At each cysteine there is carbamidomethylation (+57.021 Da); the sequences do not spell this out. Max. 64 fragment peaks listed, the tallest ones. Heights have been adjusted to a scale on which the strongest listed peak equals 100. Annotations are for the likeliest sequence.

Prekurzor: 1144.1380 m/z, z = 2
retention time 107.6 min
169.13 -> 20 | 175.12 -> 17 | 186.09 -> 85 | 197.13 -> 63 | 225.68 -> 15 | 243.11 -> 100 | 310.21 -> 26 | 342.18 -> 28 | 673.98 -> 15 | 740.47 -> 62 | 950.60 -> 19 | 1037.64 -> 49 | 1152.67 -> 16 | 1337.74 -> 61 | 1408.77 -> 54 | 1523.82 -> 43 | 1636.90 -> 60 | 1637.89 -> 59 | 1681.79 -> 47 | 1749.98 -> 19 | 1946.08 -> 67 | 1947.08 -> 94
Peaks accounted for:
169.13  int. VP-CO
175.12  y(1)
186.09  b(2)
197.13  int. VP
243.11  b(3)
310.21  int. PVI
342.18  b(4)
740.47  y(6)
950.60  y(8)
1037.64  y(9)
1152.67  y(10)
1337.74  y(13)
1523.82  y(15)
1636.90  y(16)
1749.98  y(17)
1946.08  y(19)
1947.08  y(19) 13C
Candidate: NAGVPVILDAGGADSPIPLELLR
How sure: firm, 99%
Monoisotopic mass: 2286.2583 Da
Precursor mass error: +1.4 ppm
Bond coverage: 12 of 22
Protein match: Ribokinase (LOC101251203, A0A3Q7HE79)
Residues: 242-264
Protein's organism: Solanum lycopersicum

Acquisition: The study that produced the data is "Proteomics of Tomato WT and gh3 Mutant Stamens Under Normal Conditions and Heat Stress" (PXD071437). The sample is from Solanum lycopersicum. The sample: strain: Micro-Tom; material: stamens from 10 mm floral buds. Peptides were generated by digestion with trypsin. Spectrometer: Q Exactive.